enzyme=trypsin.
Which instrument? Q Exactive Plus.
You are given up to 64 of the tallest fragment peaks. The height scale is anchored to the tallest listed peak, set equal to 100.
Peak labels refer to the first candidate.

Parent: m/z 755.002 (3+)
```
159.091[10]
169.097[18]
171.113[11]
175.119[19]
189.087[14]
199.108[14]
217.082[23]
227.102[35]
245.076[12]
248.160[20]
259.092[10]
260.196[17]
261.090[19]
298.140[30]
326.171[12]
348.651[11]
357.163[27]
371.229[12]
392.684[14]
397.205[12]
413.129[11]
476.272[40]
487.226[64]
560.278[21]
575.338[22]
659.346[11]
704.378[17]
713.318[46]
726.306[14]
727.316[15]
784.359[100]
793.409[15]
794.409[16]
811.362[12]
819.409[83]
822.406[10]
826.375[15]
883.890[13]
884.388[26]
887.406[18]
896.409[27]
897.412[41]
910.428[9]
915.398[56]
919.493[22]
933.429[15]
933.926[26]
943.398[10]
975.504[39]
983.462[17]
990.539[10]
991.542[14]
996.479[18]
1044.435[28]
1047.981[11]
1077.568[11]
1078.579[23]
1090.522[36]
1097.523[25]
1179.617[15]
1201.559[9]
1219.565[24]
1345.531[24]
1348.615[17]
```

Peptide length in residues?
20 residues in total.

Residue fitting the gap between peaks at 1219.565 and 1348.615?
The match is glutamate (E): gap 129.050, residue mass 129.043.

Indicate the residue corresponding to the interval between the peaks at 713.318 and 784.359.
Measured gap 71.041 versus residue mass 71.037: a match to alanine (A).

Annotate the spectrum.
260.196  y2 +IK
476.272  y4 +SE
575.338  y5 +V
704.378  y6 +E
819.409  y7 +D
975.504  y9 +GV
1090.522  y10 +D
1219.565  y11 +E
1348.615  y12 +E
487.226  b4
713.318  b6 +PE
357.163  b6^2
784.359  b7 +A
392.684  b7^2
915.398  b8 +M
1044.435  b9 +E
1345.531  b12 +EDG
371.229  y3-18
1201.559  y11-18
348.651  b6-17^2
887.406  a8
189.087  internal SE-28
199.108  internal PE-28
217.082  internal SE
227.102  internal PE
245.076  internal ED
259.092  internal EE
261.090  internal ME
298.140  internal PEA

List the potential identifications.
RSENPEAMEEDGVDEVSEIK
Confidence in the match: very high, 99%

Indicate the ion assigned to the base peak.
Assignment for m/z 784.359: b7, i.e. the first 7 residues (RSENPEA), charge 1+.

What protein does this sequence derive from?
Cell division control protein 48 homolog A (CDC48A, P54609), residues 717 to 736; number of other genes with the same peptide: 1.